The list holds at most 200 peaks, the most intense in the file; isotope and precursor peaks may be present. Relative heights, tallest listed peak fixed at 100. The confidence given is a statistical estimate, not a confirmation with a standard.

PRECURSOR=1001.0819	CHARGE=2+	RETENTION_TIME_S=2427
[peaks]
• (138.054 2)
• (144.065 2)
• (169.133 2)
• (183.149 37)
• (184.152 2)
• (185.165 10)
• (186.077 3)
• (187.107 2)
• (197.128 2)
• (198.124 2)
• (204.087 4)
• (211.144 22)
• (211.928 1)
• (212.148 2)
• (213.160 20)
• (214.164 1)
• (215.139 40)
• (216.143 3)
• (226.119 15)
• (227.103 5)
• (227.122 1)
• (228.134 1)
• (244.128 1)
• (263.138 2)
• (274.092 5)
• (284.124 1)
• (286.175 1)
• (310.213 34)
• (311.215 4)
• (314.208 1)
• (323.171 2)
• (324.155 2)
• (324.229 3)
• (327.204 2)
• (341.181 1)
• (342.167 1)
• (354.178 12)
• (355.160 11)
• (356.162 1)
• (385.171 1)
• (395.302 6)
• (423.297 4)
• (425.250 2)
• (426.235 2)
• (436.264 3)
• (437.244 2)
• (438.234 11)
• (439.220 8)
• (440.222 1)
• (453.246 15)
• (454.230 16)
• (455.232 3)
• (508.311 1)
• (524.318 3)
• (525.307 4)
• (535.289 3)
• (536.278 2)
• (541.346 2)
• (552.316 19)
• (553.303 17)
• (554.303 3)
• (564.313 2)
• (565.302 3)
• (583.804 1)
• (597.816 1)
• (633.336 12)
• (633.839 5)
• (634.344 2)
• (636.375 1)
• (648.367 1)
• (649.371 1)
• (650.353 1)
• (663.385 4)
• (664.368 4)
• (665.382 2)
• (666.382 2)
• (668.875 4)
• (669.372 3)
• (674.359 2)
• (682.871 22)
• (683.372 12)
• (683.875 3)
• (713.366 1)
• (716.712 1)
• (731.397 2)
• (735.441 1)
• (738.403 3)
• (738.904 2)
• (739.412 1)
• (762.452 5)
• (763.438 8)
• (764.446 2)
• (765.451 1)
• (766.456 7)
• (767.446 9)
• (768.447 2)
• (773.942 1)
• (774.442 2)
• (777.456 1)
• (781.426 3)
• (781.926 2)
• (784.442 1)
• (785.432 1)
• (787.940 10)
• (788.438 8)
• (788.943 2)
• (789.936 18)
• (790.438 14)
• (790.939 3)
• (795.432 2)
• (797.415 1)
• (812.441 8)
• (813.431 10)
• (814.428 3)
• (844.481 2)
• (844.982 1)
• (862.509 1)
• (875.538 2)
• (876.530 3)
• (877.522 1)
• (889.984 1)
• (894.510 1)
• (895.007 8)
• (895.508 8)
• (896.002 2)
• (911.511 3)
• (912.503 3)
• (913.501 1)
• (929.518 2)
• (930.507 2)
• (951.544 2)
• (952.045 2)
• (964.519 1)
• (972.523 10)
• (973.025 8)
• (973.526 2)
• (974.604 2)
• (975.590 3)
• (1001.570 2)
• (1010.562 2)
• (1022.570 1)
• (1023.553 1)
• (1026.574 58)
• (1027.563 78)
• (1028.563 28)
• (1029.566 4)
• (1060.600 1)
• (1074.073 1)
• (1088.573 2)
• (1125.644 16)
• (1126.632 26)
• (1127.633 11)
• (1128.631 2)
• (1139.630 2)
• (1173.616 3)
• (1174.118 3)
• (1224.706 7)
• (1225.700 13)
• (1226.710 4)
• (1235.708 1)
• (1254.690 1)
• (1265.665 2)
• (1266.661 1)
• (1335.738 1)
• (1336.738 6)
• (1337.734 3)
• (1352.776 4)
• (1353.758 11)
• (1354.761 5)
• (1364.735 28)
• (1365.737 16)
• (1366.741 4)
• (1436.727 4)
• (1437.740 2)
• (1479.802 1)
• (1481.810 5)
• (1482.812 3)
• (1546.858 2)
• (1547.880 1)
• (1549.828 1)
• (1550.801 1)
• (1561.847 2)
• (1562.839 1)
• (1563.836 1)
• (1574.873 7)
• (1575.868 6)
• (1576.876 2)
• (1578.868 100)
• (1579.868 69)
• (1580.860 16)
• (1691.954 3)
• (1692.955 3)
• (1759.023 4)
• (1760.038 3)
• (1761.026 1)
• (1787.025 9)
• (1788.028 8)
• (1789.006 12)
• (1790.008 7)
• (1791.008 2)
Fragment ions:
  215.139 y2 +PV
  314.208 y3 +V
  541.346 y5 +RA
  766.456 y7 +PQ
  929.518 y8 +Y
  1026.574 y9 +P
  1125.644 y10 +V
  1224.706 y11 +V
  1353.758 y12 +Q(+0.98)
  1481.810 y13 +Q
  1578.868 y14 +P
  789.936 y14 2+
  1691.954 y15 +I
  1789.006 y16 +P
  895.007 y16 2+
  951.544 y17 2+ +L
  213.160 b2 +VL
  310.213 b3 +P
  423.297 b4 +I
  777.456 b7 +PQQ(+0.98)
  876.530 b8 +V
  975.590 b9 +V
  1235.708 b11 +PY
  844.481 b15 2+
  1787.025 b16 +V
  197.128 y2-H2O
  524.318 y5-NH3
  912.503 y8-NH3
  1336.738 y12-NH3
  668.875 y12-NH3 2+
  1561.847 y14-NH3
  781.426 y14-NH3 2+
  185.165 a2
  395.302 a4
  1759.023 a16
  183.149 int LP-CO
  198.124 int PQ-CO
  211.144 int LP
  226.119 int PQ
  324.229 int LPI
  355.160 int PQQ(+0.98)
  454.230 int PQQ(+0.98)V
  565.302 int PIPQQ(+0.98)
  650.353 int PQQ(+0.98)VVP
  664.368 int PIPQQ(+0.98)V
  184.152 int LP-CO iso1
  212.148 int LP iso1
  214.164 b2 iso1
  216.143 y2 iso1
  227.122 int PQ iso1
  311.215 b3 iso1
  356.162 int PQQ(+0.98) iso1
  455.232 int PQQ(+0.98)V iso1
  669.372 y12-NH3 2+ iso1
  781.926 y14-NH3 2+ iso1
  790.438 y14 2+ iso1
  790.939 y14 2+ iso2
  844.982 b15 2+ iso1
  895.508 y16 2+ iso1
  896.002 y16 2+ iso2
  913.501 y8-NH3 iso1
  952.045 y17 2+ iso1
  1337.734 y12-NH3 iso1
  1354.761 y12 iso1
  1482.812 y13 iso1
  1562.839 y14-NH3 iso1
  1563.836 y14-NH3 iso2
  1579.868 y14 iso1
  1580.860 y14 iso2
  1692.955 y15 iso1
  1760.038 a16 iso1
  1788.028 b16 iso1
  1790.008 y16 iso1
  1791.008 y16 iso2
Best hit: VLPIPQQ(+0.98)VVPYPQRAVPV
Posterior probability: 45%
Other possibilities: VLPIPQQVVPYPQ(+0.98)RAVPV, probability 45%; VLPIPQ(+0.98)QVVPYPQRAVPV, probability 5%
The fragments leave the site open.
Protein match: Beta-casein (CSN2, P05814); Protein positions: 176-193; Species: Homo sapiens

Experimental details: This sample is of Homo sapiens origin. Fragmentation: HCD.